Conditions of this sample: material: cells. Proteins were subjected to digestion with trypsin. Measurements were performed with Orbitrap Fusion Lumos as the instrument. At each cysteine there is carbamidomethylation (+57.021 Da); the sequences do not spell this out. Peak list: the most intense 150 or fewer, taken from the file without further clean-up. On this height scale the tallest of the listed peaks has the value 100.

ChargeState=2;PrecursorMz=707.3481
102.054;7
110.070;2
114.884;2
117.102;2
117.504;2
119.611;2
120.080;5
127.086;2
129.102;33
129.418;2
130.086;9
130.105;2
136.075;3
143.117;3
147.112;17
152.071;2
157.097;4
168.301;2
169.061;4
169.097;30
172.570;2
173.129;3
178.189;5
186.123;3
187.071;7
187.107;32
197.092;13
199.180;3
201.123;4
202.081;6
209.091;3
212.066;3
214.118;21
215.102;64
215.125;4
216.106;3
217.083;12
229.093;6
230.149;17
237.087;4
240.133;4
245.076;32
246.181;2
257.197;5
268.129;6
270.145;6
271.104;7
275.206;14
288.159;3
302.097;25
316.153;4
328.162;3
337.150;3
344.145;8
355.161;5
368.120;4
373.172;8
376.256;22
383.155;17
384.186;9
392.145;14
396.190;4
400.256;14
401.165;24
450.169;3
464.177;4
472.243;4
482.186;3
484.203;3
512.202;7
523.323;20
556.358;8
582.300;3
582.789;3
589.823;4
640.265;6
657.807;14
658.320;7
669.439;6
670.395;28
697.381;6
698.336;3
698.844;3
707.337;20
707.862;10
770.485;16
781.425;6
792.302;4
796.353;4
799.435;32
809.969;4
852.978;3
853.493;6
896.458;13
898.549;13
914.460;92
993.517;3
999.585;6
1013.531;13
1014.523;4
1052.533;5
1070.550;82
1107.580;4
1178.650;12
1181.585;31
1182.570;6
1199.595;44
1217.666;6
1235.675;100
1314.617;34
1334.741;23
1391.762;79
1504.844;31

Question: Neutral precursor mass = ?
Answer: 1412.682 Da, which is the difference m/z − 1.00728 multiplied by 2.

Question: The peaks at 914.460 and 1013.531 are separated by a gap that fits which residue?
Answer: For a gap of 99.071, the match is valine (V), with residue mass 99.068.

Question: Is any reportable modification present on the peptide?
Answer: No reportable modification.

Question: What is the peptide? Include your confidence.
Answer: VDEGVDEFFTKK (0.99)

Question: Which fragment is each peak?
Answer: 102.054 -> immonium E, 120.080 -> immonium F, 129.102 -> y1-18, 130.086 -> y1-17, 130.105 -> y1-18 isotope, 147.112 -> y1, 157.097 -> internal-GV, 169.061 -> internal-EG-18, 187.071 -> internal-EG, 187.107 -> a2, 197.092 -> b2-18, 215.102 -> b2, 216.106 -> b2 isotope, 217.083 -> internal-DE-28, 230.149 -> internal-TK, 245.076 -> internal-DE, 257.197 -> y2-18, 275.206 -> y2, 302.097 -> internal-DEG, 316.153 -> a3, 344.145 -> b3, 373.172 -> a4, 376.256 -> y3, 383.155 -> b4-18, 392.145 -> internal-DEF, 396.190 -> internal-FFT, 401.165 -> b4, 523.323 -> y4, 657.807 -> y11(2+), 670.395 -> y5, 698.336 -> precursor-18(2+), 698.844 -> precursor-17(2+), 781.425 -> y6-18, 799.435 -> y6, 896.458 -> y7-18, 914.460 -> y7, 1013.531 -> y8, 1052.533 -> y9-18, 1070.550 -> y9, 1181.585 -> y10-18, 1182.570 -> y10-17, 1199.595 -> y10, 1314.617 -> y11

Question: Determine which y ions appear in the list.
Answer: y1, y2, y3, y4, y5, y6, y7, y8, y9, y10 and y11.

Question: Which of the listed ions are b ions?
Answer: b2, b3 and b4.

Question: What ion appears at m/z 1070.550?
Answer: It is y9 at m/z 1070.550: the last 9 residues (GVDEFFTKK), charge 1+.